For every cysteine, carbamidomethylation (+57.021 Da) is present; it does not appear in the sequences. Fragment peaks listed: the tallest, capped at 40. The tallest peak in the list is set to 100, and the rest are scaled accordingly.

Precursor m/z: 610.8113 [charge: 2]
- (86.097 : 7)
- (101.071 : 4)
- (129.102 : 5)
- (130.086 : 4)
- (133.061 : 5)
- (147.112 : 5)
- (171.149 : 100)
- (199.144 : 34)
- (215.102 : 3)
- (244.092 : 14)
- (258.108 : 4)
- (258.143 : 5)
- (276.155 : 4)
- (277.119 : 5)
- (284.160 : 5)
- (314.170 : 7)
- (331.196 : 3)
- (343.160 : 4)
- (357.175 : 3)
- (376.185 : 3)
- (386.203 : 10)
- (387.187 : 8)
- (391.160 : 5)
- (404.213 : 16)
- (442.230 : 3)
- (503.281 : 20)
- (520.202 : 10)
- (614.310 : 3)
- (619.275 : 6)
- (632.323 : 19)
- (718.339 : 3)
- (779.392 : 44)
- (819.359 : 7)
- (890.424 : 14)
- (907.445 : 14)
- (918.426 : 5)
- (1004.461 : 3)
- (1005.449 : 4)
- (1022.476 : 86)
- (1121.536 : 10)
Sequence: VVDQFEVQEK
Assignment confidence: 0.99
Formula: C54H85N13O19; Mass error: -0.3 ppm; Matched intensity: 92%; Bonds covered: 9 of 9; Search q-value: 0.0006; Neutral mass: 1219.608 Da; Order taken from the database: none
Annotated peaks:
ion	m/z
y1	147.11
y2	276.16
y3	404.21
y4	503.28
y5	632.32
y6	779.39
y7	907.45
y8	1022.48
y9	1121.54
b2	199.14
b3	314.17
b4	442.23
b6	718.34
y1-H2O	129.10
y1-NH3	130.09
y2-H2O	258.14
y3-H2O	386.20
y3-NH3	387.19
y5-H2O	614.31
y7-NH3	890.42
y8-H2O	1004.46
y8-NH3	1005.45
a2	171.15
VD internal	215.10
DQ internal	244.09
QE internal	258.11
FE internal	277.12
VDQ internal	343.16
EVQ internal	357.18
FEV internal	376.19
DQF internal	391.16
DQFE internal	520.20
immonium Q	101.07

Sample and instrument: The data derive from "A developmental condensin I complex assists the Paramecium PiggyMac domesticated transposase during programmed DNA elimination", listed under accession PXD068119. The sample was obtained from Paramecium tetraurelia. Enzyme used for proteolysis: trypsin. Mass spectrometer: timsTOF Pro 2.